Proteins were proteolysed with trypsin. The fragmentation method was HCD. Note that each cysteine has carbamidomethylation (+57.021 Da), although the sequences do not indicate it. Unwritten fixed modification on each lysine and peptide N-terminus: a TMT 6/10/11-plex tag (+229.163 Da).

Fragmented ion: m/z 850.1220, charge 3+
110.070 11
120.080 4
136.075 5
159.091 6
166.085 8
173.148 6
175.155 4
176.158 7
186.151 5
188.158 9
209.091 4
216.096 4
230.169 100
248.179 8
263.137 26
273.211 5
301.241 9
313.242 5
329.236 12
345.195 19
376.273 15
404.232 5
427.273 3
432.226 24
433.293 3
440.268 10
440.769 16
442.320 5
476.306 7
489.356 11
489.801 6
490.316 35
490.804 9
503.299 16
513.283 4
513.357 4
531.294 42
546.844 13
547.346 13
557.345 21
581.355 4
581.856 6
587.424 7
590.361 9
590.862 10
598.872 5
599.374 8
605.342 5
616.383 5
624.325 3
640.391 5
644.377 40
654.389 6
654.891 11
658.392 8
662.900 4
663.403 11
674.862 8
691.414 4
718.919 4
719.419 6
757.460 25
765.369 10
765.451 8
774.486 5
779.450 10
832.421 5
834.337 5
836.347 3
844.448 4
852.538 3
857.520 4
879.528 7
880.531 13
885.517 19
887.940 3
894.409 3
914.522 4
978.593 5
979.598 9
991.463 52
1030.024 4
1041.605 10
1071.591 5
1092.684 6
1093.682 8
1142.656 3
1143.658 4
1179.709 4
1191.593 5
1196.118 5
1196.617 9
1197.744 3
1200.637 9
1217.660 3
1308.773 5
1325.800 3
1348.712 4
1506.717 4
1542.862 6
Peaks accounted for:
* 376.273 = y1 +K
* 433.293 = y2 +G
* 490.316 = y3 +G
* 605.342 = y4 +D
* 765.369 = y5 +C
* 894.409 = y6 +E
* 991.463 = y7 +P
* 1348.712 = y8 +K
* 674.862 = y8^2+
* 832.421 = y10^2+ +WE
* 345.195 = b1 +D
* 432.226 = b2 +S
* 531.294 = b3 +V
* 644.377 = b4 +I
* 757.460 = b5 +L
* 885.517 = b6 +Q
* 1071.591 = b7 +W
* 1200.637 = b8 +E
* 779.450 = b9^2+ +K
* 1030.024 = b13^2+
* 887.940 = y11-17^2+
* 513.283 = b3-18
* 404.232 = a2
* 503.299 = a3
* 616.383 = a4
* 857.520 = a6
* 844.448 = parent-17^3+
* 159.091 = imm W
* 230.169 = tag ion
Candidate sequences:
  DSVILQWEKPECDGGK 0.99
Formula: C104[13C]12H185N24[15N]3O34S | Theoretical neutral mass: 2547.3612 Da | Error: -6.7 ppm | Share of listed intensity explained: 49% | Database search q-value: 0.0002 | Neutral mass: 2547.344 Da
Likely interfering peptide: VLDTPGPVSDLK (2+), giving b2 442.320, y2 489.356, b3 557.345, b4 658.392, y4 691.414, y8 1041.605, y9 1142.656